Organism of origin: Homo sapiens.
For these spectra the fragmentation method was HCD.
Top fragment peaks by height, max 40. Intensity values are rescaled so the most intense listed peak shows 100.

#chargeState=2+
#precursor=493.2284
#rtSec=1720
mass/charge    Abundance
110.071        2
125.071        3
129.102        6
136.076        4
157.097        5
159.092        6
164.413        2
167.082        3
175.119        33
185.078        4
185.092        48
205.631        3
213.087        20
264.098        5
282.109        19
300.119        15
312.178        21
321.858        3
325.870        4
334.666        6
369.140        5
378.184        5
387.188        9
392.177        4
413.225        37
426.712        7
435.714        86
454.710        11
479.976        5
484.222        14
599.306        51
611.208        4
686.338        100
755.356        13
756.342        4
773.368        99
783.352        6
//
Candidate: DPSSWTHR, 99%
Mods: none
Molecular formula: C42H60N14O14
Monoisotopic mass: 984.4413 Da
Protein: Ran-binding protein 3-like (RANBP3L, Q86VV4)
Residues: 452-459
Protein's organism: Homo sapiens
Precursor neutral mass: 984.442 Da
Interpreted peaks:
mz,ion
175.119,y1 +R
312.178,y2 +H
413.225,y3 +T
599.306,y4 +W
686.338,y5 +S
773.368,y6 +S
387.188,y6²⁺
435.714,y7²⁺ +P
213.087,b2 +DP
300.119,b3 +S
334.666,y5-H2O²⁺
755.356,y6-H2O
756.342,y6-NH3
378.184,y6-H2O²⁺
426.712,y7-H2O²⁺
282.109,b3-H2O
369.140,b4-H2O
185.092,a2
484.222,prec-H2O²⁺
110.071,imm(H)
159.092,imm(W)